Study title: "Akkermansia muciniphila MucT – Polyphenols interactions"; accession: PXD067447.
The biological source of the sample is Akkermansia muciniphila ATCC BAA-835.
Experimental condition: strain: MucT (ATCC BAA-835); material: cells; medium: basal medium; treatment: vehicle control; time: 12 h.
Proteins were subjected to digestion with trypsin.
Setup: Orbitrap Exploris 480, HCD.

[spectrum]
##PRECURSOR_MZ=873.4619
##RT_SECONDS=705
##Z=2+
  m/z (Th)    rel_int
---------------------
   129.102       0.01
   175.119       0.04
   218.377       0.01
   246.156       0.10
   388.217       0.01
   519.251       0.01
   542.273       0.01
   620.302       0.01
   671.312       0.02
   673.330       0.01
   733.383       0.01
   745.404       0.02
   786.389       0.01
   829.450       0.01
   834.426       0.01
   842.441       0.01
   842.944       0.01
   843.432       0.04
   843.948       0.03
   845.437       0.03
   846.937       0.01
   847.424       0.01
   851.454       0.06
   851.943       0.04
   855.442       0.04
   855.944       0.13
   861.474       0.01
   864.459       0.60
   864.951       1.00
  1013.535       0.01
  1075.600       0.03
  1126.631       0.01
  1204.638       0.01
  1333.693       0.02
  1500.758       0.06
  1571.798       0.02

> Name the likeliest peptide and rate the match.
QQREETLKLTSGEAR, probability 0.99

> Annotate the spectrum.
175.119 is y1 | 246.156 is y2 | 519.251 is y5 | 542.273 is b4 | 620.302 is y6 | 671.312 is b5 | 733.383 is y7 | 745.404 is y13^2+ | 786.389 is b14^2+ | 861.474 is y8 | 864.459 is parent-H2O^2+ | 864.951 is parent-NH3^2+ | 1013.535 is b8 | 1075.600 is y10 | 1126.631 is b9 | 1204.638 is y11 | 1333.693 is y12 | 1500.758 is b13 | 1571.798 is b14

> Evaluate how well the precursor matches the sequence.
Theoretical m/z 873.4607; mass error +1.4 ppm.

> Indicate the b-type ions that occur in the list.
b4, b5, b8, b9, b13 and b14.

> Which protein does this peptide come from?
ATP:guanido phosphotransferase (Amuc_0058, B2ULB5), residues 47 to 61.